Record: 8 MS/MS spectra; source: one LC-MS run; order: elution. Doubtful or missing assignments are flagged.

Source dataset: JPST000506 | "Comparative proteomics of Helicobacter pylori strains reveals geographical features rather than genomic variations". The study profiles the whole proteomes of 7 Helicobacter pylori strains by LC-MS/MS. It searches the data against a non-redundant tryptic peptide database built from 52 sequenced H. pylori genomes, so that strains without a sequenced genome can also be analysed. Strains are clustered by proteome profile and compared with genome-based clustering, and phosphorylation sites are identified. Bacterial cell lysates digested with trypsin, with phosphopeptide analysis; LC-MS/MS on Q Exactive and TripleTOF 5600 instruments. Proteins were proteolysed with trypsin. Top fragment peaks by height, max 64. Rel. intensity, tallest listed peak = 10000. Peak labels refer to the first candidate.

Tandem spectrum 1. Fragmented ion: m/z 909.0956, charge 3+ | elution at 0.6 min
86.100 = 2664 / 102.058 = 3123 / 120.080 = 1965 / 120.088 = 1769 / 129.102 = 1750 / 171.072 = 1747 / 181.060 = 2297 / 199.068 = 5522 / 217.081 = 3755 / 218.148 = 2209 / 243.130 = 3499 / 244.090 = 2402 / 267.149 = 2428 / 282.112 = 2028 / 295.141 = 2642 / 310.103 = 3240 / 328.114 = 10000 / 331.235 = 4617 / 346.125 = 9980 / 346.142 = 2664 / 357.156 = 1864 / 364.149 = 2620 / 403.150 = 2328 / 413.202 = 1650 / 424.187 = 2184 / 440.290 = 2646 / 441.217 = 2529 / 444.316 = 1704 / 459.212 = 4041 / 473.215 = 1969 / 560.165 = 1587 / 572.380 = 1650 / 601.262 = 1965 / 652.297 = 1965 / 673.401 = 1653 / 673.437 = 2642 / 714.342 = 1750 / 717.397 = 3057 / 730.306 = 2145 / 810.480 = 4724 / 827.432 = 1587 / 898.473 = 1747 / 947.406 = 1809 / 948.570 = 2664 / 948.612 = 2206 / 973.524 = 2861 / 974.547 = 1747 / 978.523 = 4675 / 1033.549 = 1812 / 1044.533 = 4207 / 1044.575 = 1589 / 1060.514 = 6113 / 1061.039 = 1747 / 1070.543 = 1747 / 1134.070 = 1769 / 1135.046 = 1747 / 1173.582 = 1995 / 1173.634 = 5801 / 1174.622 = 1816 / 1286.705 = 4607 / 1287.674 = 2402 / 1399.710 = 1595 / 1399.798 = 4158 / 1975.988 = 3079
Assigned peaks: [(218.148, "y2"), (331.235, "y3"), (444.316, "y4"), (572.380, "y5"), (673.437, "y6"), (810.480, "y7"), (1044.575, "y9"), (1173.634, "y10"), (1286.705, "y11"), (1399.798, "y12"), (1975.988, "y17"), (1060.514, "y19^2"), (1134.070, "y20^2"), (217.081, "b2"), (346.125, "b3"), (459.212, "b4"), (129.102, "y1-H2O"), (199.068, "b2-H2O"), (328.114, "b3-H2O"), (346.142, "EAY-H2O internal"), (364.149, "EAY internal"), (473.215, "AYHT internal"), (120.080, "imm. F")]
Proposed sequence: ESEIFGSN[Deamidated]SMNELLEAYHTQILAK
Confidence: 60%
Not ruled out: ESEIFGSNSMN[Deamidated]ELLEAYHTQILAK (30%)

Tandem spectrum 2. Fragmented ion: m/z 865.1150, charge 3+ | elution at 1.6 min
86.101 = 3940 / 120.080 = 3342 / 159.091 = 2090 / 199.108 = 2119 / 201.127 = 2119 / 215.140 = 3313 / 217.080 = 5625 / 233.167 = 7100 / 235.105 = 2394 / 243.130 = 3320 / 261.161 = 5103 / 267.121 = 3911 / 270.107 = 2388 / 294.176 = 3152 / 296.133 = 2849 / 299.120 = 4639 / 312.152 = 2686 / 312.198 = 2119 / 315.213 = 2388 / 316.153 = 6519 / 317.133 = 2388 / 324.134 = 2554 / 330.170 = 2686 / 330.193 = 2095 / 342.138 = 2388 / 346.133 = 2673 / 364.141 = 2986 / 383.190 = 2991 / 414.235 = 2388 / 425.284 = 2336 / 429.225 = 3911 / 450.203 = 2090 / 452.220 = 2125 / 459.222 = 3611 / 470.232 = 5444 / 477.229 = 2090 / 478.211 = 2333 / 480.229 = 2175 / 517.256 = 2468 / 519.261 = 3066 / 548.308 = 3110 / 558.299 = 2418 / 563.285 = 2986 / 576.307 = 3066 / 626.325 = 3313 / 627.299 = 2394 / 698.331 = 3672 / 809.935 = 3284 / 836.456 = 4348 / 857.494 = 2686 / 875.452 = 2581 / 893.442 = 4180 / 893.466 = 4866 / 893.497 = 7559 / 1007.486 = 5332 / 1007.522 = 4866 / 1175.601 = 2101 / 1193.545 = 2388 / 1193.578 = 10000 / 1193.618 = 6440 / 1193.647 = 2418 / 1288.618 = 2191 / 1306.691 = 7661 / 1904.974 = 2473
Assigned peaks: [(470.232, "y3"), (626.325, "y5"), (836.456, "y7"), (893.497, "y8"), (1007.522, "y9"), (1193.618, "y10"), (1306.691, "y11"), (1904.974, "y17"), (261.161, "b2"), (477.229, "b4"), (576.307, "b5"), (452.220, "y3-H2O"), (1175.601, "y10-H2O"), (459.222, "b4-H2O"), (558.299, "b5-H2O"), (233.167, "a2"), (548.308, "a5"), (316.153, "SEV internal"), (120.080, "imm. F"), (159.091, "imm. W")]
Proposed sequence: LFSEVIESAPTILWNGPLGVH[Carbamidomethyl]EK
Confidence: 50%
Not ruled out: LFSEVIESAPTILWNGPLGVHE[Carbamidomethyl]K (10%); LFSEVIESAPTIIWNGPLGVHE[Carbamidomethyl]K (10%); another sequence or form (30%)

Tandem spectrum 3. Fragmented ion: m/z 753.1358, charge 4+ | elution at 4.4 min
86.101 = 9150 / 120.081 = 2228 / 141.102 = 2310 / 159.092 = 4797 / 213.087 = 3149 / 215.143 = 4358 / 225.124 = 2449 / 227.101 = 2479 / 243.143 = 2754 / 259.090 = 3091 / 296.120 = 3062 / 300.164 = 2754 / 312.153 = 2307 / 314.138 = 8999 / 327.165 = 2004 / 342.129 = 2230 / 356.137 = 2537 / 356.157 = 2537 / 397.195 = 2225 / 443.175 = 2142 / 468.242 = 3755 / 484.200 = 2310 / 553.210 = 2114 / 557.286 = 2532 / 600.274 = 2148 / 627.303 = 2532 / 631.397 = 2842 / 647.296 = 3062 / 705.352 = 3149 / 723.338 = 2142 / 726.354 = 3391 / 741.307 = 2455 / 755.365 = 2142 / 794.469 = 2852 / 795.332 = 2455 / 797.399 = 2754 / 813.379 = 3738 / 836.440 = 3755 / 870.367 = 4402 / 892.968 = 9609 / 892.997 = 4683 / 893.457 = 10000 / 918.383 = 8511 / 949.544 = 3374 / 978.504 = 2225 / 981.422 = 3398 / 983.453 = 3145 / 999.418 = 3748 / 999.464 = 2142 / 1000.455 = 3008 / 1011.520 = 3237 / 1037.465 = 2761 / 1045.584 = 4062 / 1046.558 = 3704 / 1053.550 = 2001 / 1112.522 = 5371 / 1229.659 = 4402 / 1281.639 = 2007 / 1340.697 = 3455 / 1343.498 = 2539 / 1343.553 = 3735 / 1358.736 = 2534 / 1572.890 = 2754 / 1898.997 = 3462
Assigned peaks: [(794.469, "y6"), (1045.584, "y8"), (1358.736, "y11"), (1572.890, "y13"), (892.968, "y15^2"), (1340.697, "y22^2"), (1112.522, "b9"), (225.124, "b2-H2O"), (312.153, "b3-H2O"), (981.422, "b8-H2O"), (215.143, "a2"), (443.175, "SPEE internal"), (484.200, "PEEQ internal"), (159.092, "imm. W")]
Proposed sequence: ELSPEEQWLLPDTIEAINHYK[Carbamidomethyl]VSIK
Confidence: 20%
Not ruled out: ELSPEEQWLLPDTIEAINHYKVSIK[Carbamidomethyl] (10%); ELSPEEQWLLPDTIEAINH[Carbamidomethyl]YKVSIK (5%); another sequence or form (65%)

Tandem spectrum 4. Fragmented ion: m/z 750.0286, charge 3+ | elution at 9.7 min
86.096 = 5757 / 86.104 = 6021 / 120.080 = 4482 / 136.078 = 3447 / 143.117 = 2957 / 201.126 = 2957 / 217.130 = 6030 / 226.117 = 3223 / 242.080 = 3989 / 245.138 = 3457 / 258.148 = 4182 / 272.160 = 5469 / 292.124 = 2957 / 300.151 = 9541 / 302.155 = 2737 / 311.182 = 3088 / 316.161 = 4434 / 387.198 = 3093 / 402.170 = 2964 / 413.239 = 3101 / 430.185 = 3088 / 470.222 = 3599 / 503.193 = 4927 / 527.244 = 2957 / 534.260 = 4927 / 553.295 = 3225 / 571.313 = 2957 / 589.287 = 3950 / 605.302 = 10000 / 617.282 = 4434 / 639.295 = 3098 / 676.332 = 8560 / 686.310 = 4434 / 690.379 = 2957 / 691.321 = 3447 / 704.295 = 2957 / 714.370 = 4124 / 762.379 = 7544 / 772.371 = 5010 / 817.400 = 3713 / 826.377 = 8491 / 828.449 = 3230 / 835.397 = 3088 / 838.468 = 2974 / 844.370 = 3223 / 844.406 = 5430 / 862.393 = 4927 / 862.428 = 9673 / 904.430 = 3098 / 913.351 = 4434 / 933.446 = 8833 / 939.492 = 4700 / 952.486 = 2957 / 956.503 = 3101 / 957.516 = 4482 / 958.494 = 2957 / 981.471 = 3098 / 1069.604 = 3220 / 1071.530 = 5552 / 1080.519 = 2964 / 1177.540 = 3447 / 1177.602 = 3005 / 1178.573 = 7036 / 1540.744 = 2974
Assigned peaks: [(534.260, "y4"), (605.302, "y5"), (676.332, "y6"), (862.428, "y7"), (933.446, "y8"), (1080.519, "y9"), (1177.602, "y10"), (589.287, "y10^2"), (300.151, "b2"), (413.239, "b3"), (571.313, "b5"), (844.406, "b8"), (1071.530, "b10"), (258.148, "y2-NH3"), (553.295, "b5-H2O"), (826.377, "b8-H2O"), (939.492, "b9-H2O"), (143.117, "a1"), (272.160, "a2"), (316.161, "PFA internal"), (86.096, "imm. L/I"), (120.080, "imm. F")]
Proposed sequence: [Carbamidomethyl]-IELGTDTGLNPFAWAAC[Carbamidomethyl]VQK
Confidence: 65%
Not ruled out: IE[Carbamidomethyl]LGTDTGLNPFAWAAC[Carbamidomethyl]VQK (10%); another sequence or form (25%)

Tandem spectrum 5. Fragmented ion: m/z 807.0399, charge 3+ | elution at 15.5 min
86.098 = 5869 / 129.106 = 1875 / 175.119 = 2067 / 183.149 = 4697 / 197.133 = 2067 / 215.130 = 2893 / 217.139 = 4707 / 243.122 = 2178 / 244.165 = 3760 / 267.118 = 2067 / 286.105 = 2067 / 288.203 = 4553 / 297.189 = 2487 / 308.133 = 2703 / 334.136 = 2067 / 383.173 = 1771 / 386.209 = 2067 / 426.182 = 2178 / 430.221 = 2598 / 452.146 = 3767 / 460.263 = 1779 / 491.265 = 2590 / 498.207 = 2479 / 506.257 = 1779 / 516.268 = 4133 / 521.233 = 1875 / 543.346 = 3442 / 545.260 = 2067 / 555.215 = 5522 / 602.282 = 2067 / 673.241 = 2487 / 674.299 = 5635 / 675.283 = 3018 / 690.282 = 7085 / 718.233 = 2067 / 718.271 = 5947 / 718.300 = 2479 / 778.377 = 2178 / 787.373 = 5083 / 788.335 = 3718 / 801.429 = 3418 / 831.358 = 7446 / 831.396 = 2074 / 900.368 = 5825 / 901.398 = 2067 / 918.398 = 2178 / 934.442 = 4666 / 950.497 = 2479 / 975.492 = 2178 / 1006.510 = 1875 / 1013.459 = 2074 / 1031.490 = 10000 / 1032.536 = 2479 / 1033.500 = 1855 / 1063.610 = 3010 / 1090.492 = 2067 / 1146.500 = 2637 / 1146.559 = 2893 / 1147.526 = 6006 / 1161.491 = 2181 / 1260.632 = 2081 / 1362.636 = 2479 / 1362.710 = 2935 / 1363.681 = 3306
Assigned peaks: [(244.165, "y2"), (430.221, "y4"), (545.260, "y5"), (674.299, "y6"), (787.373, "y7"), (934.442, "y8"), (555.215, "b5"), (718.271, "b6"), (831.358, "b7"), (918.398, "b8"), (1031.490, "b9"), (297.189, "y3-H2O"), (900.368, "b8-H2O"), (1013.459, "b9-H2O"), (690.282, "a6"), (602.282, "PFLED internal"), (86.098, "imm. L/I")]
Proposed sequence: [Carbamidomethyl]-DPNNGYISLEIDPFLEDDAPK
Confidence: 65%
Not ruled out: another sequence or form (35%)

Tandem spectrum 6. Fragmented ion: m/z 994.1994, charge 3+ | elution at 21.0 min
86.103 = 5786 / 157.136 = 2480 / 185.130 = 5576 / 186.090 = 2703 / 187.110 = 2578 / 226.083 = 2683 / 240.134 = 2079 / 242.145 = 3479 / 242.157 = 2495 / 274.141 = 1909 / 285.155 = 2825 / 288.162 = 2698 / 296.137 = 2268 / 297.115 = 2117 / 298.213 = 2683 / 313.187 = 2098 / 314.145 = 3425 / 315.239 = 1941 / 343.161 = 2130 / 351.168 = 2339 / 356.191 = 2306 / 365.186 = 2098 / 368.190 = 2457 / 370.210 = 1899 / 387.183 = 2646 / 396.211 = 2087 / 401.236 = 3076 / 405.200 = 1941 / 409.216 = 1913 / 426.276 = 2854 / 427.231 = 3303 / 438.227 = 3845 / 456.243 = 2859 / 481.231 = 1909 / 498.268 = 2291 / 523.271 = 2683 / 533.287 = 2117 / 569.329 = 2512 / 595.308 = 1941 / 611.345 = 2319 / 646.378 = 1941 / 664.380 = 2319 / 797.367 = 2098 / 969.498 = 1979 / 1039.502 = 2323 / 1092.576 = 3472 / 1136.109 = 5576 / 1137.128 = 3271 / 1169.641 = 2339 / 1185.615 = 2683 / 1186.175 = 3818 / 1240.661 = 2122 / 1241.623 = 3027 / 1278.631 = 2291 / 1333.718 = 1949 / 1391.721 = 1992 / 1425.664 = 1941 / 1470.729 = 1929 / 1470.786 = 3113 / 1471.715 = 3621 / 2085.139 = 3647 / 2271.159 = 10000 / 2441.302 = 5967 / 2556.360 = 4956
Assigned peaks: [(405.200, "y3"), (533.287, "y4"), (646.378, "y5"), (969.498, "y7"), (1240.661, "y10"), (1470.729, "y12"), (2085.139, "y18"), (1092.576, "y19^2"), (1136.109, "y20^2"), (2441.302, "y22"), (185.130, "b2"), (298.213, "b3"), (426.276, "b4"), (611.345, "b6"), (387.183, "y3-H2O"), (1333.718, "y24-NH3^2"), (157.136, "a2"), (274.141, "SVS internal"), (285.155, "NAV internal"), (313.187, "ALQ internal"), (314.145, "QNA internal"), (356.191, "LQN internal"), (427.231, "ALQN internal")]
Proposed sequence: IALQNAVSVSSLLLTTEATVH[Carbamidomethyl]EIKEEK
Confidence: 60%
Not ruled out: IALQNAVSVSSLLLTTEATVHE[Carbamidomethyl]IKEEK (15%); another sequence or form (25%)

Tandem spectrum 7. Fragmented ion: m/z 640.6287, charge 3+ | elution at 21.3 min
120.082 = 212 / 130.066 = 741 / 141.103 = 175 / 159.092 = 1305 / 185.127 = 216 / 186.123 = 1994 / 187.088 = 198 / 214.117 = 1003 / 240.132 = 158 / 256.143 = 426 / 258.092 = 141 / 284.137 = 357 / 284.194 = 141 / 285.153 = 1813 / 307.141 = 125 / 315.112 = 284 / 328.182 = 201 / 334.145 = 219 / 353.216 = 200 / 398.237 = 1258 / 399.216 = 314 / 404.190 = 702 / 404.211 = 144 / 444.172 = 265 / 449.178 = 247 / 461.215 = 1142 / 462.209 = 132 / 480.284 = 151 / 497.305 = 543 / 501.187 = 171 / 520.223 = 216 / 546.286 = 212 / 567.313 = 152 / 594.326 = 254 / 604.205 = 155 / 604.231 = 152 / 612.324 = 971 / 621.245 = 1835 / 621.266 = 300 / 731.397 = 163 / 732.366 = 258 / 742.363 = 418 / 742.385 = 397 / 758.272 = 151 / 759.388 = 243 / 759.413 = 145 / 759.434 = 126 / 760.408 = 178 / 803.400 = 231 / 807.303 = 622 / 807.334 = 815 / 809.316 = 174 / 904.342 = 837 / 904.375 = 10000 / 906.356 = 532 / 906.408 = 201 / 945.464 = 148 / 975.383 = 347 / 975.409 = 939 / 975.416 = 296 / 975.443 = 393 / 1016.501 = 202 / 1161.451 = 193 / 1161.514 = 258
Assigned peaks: [(307.141, "y2"), (404.190, "y3"), (461.215, "y4"), (621.245, "y5"), (807.334, "y6"), (904.375, "y7"), (975.416, "y8"), (1161.514, "y9"), (214.117, "b2"), (285.153, "b3"), (398.237, "b4"), (497.305, "b5"), (612.324, "b6"), (759.413, "b7"), (945.464, "b8"), (1016.501, "b9"), (604.231, "y5-NH3"), (444.172, "y7-NH3^2"), (594.326, "b6-H2O"), (186.123, "a2"), (185.127, "AL internal"), (256.143, "PW-CO internal"), (284.137, "PW internal"), (284.194, "VAL internal"), (315.112, "C[Carbamidomethyl]GP internal"), (328.182, "LVD internal"), (449.178, "DFW internal"), (501.187, "PWC[Carbamidomethyl]G internal"), (758.272, "PWC[Carbamidomethyl]GPC[Carbamidomethyl] internal"), (120.082, "imm. F"), (159.092, "imm. W")]
Proposed sequence: [Carbamidomethyl]-GVALVDFWAPWC[Carbamidomethyl]GPC[Carbamidomethyl]K
Confidence: 75%
Not ruled out: another sequence or form (25%)

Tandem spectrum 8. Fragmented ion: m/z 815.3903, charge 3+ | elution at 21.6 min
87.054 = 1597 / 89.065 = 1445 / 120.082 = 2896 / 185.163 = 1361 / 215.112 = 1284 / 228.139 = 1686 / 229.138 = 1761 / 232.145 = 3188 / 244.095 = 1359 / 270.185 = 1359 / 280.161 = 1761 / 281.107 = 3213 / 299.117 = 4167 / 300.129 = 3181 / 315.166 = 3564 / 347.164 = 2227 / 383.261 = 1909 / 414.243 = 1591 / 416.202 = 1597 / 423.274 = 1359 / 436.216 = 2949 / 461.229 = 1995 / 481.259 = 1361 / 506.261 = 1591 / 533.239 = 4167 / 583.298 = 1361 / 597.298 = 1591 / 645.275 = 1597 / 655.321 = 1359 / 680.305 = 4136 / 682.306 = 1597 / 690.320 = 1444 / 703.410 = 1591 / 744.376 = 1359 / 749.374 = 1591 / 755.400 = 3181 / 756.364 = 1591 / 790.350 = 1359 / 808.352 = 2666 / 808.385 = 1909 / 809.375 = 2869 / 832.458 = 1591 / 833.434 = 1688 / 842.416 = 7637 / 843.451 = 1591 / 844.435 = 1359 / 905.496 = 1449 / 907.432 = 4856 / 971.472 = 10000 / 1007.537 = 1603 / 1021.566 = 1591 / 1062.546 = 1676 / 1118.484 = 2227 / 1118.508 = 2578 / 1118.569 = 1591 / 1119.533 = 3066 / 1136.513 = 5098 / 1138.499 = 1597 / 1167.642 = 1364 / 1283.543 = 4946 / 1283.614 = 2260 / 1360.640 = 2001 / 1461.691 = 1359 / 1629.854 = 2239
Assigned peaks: [(347.164, "y3"), (533.239, "y4"), (680.305, "y5"), (808.385, "y6"), (907.432, "y7"), (1136.513, "y9"), (1283.543, "y10"), (1062.546, "b10"), (215.112, "y2-NH3"), (790.350, "y6-H2O"), (1118.508, "y9-H2O"), (843.451, "b8-H2O"), (809.375, "p-H2O^3"), (87.054, "imm. N"), (120.082, "imm. F")]
Proposed sequence: LLSSPTVYNSVFNDVQFWDGR
Confidence: 90%